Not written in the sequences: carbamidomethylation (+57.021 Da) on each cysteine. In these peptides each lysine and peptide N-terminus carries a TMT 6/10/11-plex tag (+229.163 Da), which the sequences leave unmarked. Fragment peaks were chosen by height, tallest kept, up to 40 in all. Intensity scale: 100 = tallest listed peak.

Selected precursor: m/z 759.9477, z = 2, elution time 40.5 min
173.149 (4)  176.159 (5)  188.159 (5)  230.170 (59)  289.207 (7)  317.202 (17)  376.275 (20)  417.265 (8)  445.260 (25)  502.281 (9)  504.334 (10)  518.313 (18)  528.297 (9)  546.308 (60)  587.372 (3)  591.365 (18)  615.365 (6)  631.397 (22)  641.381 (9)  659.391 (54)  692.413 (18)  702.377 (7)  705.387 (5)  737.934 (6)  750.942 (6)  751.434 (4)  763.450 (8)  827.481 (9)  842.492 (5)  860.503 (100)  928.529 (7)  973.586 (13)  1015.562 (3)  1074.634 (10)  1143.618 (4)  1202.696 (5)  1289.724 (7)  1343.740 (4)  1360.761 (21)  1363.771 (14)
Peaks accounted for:
| m/z | ion |
|---|---|
| 230.170 | cleaved tag |
| 289.207 | a_1+ |
| 317.202 | b_1+ |
| 376.275 | y_1+ |
| 417.265 | a_2+ |
| 445.260 | b_2+ |
| 504.334 | y_2+ |
| 518.313 | a_3+ |
| 528.297 | b_3-H2O+ |
| 546.308 | b_3+ |
| 591.365 | y_3+ |
| 631.397 | a_4+ |
| 641.381 | b_4-H2O+ |
| 659.391 | b_4+ |
| 692.413 | y_4+ |
| 750.942 | precursor-H2O++ |
| 751.434 | precursor-NH3++ |
| 763.450 | y_5+ |
| 827.481 | b_6+ |
| 842.492 | y_6-H2O+ |
| 860.503 | y_6+ |
| 928.529 | b_7+ |
| 973.586 | y_7+ |
| 1015.562 | b_8+ |
| 1074.634 | y_8+ |
| 1143.618 | b_9+ |
| 1202.696 | y_9+ |
First choice: SQTLPATSQK 0.99
Molecular formula: C60[13C]8H117N15[15N]2O21
Calculated mass: 1517.8819 Da
Error: -0.7 ppm
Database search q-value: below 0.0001
Order not fixed by the main ion series: none

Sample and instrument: Organism of origin: Drosophila melanogaster. Sample conditions: material: embryos; time: 18-24 h after egg laying; extract: anti-HA immunoprecipitation; mixed conditions: BRWD3-HA IP and Oregon-R control IP, 3 replicates each. Peptides were produced with trypsin as the protease. Instrument = Orbitrap Fusion; fragmentation = HCD.